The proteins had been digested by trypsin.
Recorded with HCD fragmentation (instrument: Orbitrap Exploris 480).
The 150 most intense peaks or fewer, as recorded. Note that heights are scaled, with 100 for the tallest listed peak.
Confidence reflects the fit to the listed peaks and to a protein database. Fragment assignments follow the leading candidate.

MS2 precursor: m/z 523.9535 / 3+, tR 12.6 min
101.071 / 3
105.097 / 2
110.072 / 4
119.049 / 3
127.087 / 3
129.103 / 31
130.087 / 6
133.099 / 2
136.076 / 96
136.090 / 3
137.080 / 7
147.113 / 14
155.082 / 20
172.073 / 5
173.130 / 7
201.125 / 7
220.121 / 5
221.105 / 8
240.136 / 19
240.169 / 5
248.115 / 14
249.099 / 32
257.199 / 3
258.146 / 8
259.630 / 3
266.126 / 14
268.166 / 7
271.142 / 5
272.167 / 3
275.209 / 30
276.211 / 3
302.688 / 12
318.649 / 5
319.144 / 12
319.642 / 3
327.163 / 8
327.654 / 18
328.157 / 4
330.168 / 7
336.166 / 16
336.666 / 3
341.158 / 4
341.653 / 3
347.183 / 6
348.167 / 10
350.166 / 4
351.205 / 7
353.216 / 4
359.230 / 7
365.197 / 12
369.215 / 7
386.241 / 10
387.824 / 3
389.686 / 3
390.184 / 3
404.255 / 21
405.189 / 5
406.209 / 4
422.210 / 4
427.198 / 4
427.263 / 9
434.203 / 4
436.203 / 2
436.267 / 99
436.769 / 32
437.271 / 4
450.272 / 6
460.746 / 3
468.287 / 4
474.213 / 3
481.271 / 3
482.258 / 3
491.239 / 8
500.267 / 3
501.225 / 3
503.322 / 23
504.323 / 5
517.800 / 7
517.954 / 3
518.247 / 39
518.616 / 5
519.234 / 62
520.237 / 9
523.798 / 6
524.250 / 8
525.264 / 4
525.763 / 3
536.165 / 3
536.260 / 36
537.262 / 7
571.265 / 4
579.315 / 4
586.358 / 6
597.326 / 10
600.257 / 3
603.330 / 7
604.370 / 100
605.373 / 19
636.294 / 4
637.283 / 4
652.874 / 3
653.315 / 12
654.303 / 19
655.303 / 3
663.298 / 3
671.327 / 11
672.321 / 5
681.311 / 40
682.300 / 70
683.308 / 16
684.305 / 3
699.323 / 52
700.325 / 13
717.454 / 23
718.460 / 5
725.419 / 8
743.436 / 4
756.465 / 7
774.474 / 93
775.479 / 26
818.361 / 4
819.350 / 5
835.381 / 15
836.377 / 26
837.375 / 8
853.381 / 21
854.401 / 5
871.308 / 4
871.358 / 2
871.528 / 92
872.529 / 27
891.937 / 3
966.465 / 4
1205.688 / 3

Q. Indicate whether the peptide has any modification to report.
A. No modification to report.

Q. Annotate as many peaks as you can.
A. y1 = 147.11 | y2 = 275.21 | y3 = 404.26 | y4 = 503.32 | y5 = 604.37 | y5^2+ = 302.69 | y6 = 717.45 | y6^2+ = 359.23 | y7 = 774.47 | y8 = 871.53 | y8^2+ = 436.27 | y9^2+ = 517.80 | y11^2+ = 603.33 | y12^2+ = 652.87 | b2 = 266.13 | b3 = 365.20 | b5 = 536.26 | b6 = 699.32 | b6^2+ = 350.17 | b8^2+ = 427.20 | y1-H2O = 129.10 | y1-NH3 = 130.09 | y2-H2O = 257.20 | y3-H2O = 386.24 | y5-H2O = 586.36 | y7-H2O = 756.47 | y8-H2O^2+ = 427.26 | b2-H2O = 248.12 | b2-NH3 = 249.10 | b3-H2O = 347.18 | b3-NH3 = 348.17 | b4-NH3 = 405.19 | b5-H2O = 518.25 | b5-NH3 = 519.23 | b5-H2O^2+ = 259.63 | b6-H2O = 681.31 | b6-NH3 = 682.30 | b6-H2O^2+ = 341.16 | b6-NH3^2+ = 341.65 | b7-H2O^2+ = 389.69 | b8-H2O = 835.38 | b8-NH3 = 836.38 | a1 = 101.07 | a6 = 671.33 | prec-H2O^3+ = 517.95 | internal-PG-CO = 127.09 | internal-PG = 155.08 | internal-GN = 172.07 | internal-TV-CO = 173.13 | internal-TV = 201.13 | internal-EK-H2O = 240.14 | internal-EK = 258.15 | internal-PGI = 268.17 | internal-VGN = 271.14 | internal-TVE = 330.17 | internal-PGIT = 369.22 | internal-VGNY = 434.20 | internal-PGITV = 468.29 | internal-PGITVE = 597.33 | imm. H = 110.07 | imm. Y = 136.08 | imm. Y isotope = 137.08 | y2 isotope = 276.21 | y8^2+ isotope = 436.77 | y8^2+ 2nd isotope = 437.27 | y4 isotope = 504.32 | b5-NH3 isotope = 520.24 | b5 isotope = 537.26 | y5 isotope = 605.37 | b6-NH3 isotope = 683.31 | b6-NH3 2nd isotope = 684.31 | b6 isotope = 700.33 | y6 isotope = 718.46 | y7 isotope = 775.48 | b8-NH3 isotope = 837.38 | y8 isotope = 872.53

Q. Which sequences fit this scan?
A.
1. QHVGNYPGITVEKK (0.99)

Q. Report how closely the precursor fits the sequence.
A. The deviation from the calculated m/z of 523.9510 is +4.8 ppm.